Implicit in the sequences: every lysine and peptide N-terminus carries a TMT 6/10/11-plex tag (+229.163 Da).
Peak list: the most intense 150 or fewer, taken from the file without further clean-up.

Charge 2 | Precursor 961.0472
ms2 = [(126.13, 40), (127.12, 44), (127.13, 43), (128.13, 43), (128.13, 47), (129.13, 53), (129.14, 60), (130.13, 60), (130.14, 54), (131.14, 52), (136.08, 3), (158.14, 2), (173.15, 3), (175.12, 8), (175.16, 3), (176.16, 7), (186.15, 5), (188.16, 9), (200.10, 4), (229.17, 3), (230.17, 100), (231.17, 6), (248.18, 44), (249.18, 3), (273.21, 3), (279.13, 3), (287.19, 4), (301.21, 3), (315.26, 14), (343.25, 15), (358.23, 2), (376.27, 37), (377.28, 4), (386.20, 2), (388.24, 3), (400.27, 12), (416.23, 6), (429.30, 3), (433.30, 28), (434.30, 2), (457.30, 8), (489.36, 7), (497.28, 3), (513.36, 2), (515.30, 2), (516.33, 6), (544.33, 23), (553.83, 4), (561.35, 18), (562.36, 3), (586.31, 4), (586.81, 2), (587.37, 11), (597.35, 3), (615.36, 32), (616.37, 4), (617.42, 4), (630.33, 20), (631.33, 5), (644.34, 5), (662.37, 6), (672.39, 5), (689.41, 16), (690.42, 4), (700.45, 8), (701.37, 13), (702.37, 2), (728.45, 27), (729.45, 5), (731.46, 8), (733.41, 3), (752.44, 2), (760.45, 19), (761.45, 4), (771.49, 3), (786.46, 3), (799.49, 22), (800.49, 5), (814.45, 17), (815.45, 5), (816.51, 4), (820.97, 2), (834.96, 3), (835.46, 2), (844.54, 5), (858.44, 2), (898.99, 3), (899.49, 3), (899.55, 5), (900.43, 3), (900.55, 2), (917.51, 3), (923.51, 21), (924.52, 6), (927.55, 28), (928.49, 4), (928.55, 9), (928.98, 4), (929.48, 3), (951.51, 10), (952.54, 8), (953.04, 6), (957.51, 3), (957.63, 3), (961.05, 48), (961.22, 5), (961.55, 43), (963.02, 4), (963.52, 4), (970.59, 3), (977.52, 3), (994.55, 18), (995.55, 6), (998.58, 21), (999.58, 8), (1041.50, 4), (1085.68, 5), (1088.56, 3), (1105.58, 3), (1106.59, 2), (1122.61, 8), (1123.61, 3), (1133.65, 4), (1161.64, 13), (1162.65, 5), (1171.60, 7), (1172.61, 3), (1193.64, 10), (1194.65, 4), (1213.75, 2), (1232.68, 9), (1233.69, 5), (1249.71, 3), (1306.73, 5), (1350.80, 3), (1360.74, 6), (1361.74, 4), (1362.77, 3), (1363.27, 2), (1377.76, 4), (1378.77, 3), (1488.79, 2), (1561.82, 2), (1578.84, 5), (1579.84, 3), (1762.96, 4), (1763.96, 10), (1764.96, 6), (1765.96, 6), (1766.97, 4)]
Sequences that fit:
1. LGGSALAQAYAQQGK (99%)
Modifications: only the fixed ones
Mass error: -1.9 ppm
Intensity explained: 78%
Backbone bonds with an ion: 14 of 14
Source protein: Phosphoribosylformylglycinamidine synthase (Pfas, P35421)
Residues: 872-886
Taxon: Drosophila melanogaster
Measured neutral mass: 1920.080 Da
Residues the ladder does not order: none
Fragment annotation: {"126.13": "tag reporter", "127.12": "tag reporter", "127.13": "tag reporter", "128.13": "tag reporter", "128.13": "tag reporter", "129.13": "tag reporter", "129.14": "tag reporter", "130.13": "tag reporter", "130.14": "tag reporter", "131.14": "tag reporter", "136.08": "imm(Y)", "200.10": "internal AQ", "230.17": "whole tag", "231.17": "whole tag M+1", "315.26": "a1", "343.25": "b1", "376.27": "y1", "377.28": "y1 M+1", "400.27": "b2", "429.30": "a3", "433.30": "y2", "434.30": "y2 M+1", "457.30": "b3", "516.33": "a4", "544.33": "b4", "561.35": "y3", "562.36": "y3 M+1", "587.37": "a5", "597.35": "b5-H2O", "615.36": "b5", "616.37": "b5 M+1", "672.39": "y4-NH3", "689.41": "y4", "690.42": "y4 M+1", "700.45": "a6", "728.45": "b6", "729.45": "b6 M+1", "760.45": "y5", "761.45": "y5 M+1", "771.49": "a7", "799.49": "b7", "800.49": "b7 M+1", "899.55": "a8", "900.55": "a8 M+1", "923.51": "y6", "924.52": "y6 M+1", "927.55": "b8", "928.55": "b8 M+1", "952.54": "p-NH3^2", "953.04": "p-NH3^2 M+1", "961.05": "p^2", "961.55": "p^2 M+1", "970.59": "a9", "977.52": "y7-NH3", "994.55": "y7", "995.55": "y7 M+1", "998.58": "b9", "999.58": "b9 M+1", "1105.58": "y8-NH3", "1106.59": "y8-NH3 M+1", "1122.61": "y8", "1123.61": "y8 M+1", "1133.65": "a10", "1161.64": "b10", "1162.65": "b10 M+1", "1193.64": "y9", "1194.65": "y9 M+1", "1232.68": "b11", "1233.69": "b11 M+1", "1306.73": "y10", "1360.74": "b12", "1361.74": "b12 M+1", "1377.76": "y11", "1378.77": "y11 M+1", "1488.79": "b13", "1561.82": "y14-NH3", "1578.84": "y14", "1579.84": "y14 M+1"}

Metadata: Sample source (organism): Drosophila melanogaster. Recorded for this sample: run type: fraction series; strain: w1118; material: thorax (skeletal muscle), male; mixed conditions: age 1 week and 8 weeks; fraction: 6. Cleavage enzyme: trypsin. Instrument: Orbitrap Fusion, HCD.